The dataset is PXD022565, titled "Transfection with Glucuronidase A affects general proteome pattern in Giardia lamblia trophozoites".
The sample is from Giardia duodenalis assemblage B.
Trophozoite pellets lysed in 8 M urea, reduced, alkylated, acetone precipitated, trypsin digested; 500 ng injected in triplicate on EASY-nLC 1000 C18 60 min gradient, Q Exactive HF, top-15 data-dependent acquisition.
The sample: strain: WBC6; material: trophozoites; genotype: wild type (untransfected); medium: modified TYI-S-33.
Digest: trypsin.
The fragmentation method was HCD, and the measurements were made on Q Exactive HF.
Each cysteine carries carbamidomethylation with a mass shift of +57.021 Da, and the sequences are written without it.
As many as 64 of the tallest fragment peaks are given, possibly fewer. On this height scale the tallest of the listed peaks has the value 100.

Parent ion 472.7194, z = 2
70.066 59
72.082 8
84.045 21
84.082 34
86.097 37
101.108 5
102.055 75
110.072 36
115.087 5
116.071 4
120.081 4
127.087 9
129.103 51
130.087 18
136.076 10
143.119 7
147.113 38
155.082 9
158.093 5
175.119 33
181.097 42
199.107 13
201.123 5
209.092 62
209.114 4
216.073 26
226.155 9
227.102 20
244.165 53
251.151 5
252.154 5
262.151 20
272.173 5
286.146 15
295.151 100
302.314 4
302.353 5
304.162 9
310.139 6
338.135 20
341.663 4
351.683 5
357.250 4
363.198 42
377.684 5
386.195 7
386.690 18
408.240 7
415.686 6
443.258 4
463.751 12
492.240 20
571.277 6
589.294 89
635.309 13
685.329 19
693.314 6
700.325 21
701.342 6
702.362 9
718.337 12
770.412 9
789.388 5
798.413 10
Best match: EPEPETSR - 0.99
PTMs: none
Bond coverage: 6 of 7
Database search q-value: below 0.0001
Protein: Uncharacterized protein (QR46_0490, A0A132NZL4)
Species: Giardia duodenalis
Measured neutral mass: 943.424 Da
Order not fixed by the main ion series: E1-P2
Assigned peaks: {"y1": 175.119, "y2": 262.151, "y3": 363.198, "y4": 492.240, "y5": 589.294, "y5^2+": 295.151, "y6": 718.337, "b2": 227.102, "y1-NH3": 158.093, "y5-H2O^2+": 286.146, "y6-H2O": 700.325, "b2-H2O": 209.092, "b3-H2O": 338.135, "a1": 102.055, "a2": 199.107, "immonium P": 70.066, "immonium E-H2O": 84.045}